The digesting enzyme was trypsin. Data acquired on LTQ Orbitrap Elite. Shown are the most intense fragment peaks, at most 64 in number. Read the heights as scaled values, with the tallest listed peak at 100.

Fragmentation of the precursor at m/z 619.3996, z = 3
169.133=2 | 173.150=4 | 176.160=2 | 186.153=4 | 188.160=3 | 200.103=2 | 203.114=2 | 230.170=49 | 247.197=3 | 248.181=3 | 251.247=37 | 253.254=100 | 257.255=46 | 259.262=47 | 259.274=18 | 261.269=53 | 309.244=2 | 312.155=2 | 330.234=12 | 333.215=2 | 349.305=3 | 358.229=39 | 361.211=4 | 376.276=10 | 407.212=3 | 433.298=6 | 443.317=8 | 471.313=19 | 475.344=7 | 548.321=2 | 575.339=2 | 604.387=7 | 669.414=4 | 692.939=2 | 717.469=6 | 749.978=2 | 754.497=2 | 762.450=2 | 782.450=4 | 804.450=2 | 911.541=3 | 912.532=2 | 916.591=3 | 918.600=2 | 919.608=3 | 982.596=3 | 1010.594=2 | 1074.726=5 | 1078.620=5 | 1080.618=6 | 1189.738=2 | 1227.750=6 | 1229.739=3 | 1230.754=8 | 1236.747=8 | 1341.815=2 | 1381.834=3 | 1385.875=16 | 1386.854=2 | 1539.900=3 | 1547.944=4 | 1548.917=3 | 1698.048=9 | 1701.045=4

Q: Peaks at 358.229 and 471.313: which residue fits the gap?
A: The spacing of 113.084 matches leucine or isoleucine (L/I), whose residue mass is 113.084.

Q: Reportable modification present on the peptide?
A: Yes. Modification(s): a TMT 6/10/11-plex tag on the N-terminus, a TMT 6/10/11-plex tag on K6 and a TMT 6/10/11-plex tag on K10.

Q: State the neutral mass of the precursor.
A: (m/z − 1.00728) × 3 = 1855.177 Da.

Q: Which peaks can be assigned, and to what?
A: 376.276 = y1 +K[+229.1629], 475.344 = y2 +V, 604.387 = y3 +E, 717.469 = y4 +L, 1074.726 = y5 +K[+229.1629], 1189.738 = y6 +D, 1385.875 = y8 +PV, 749.978 = y9^2 +I, 358.229 = b1 +[+229.1629]-Q, 471.313 = b2 +I, 782.450 = b5 +PVD, 1381.834 = b8 +K[+229.1629]LE, 330.234 = a1, 443.317 = a2, 312.155 = internal PVD, 669.414 = internal PVDK[+229.1629], 911.541 = internal PVDK[+229.1629]LE, 230.170 = tag ion

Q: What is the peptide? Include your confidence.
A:
1. [+229.1629]-QIPVDK[+229.1629]LEVK[+229.1629] - 99%

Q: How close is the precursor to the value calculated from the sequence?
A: Theory gives m/z 619.3990; the error is then +1.0 ppm.

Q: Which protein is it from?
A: Eukaryotic translation initiation factor 3 subunit B (MGAL_10B008945, A0A8B6GEQ8), residues 438 to 447.

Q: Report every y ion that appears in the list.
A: y1, y2, y3, y4, y5, y6, y8 and y9.

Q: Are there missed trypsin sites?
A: Missed cleavage count: 1; located after K6.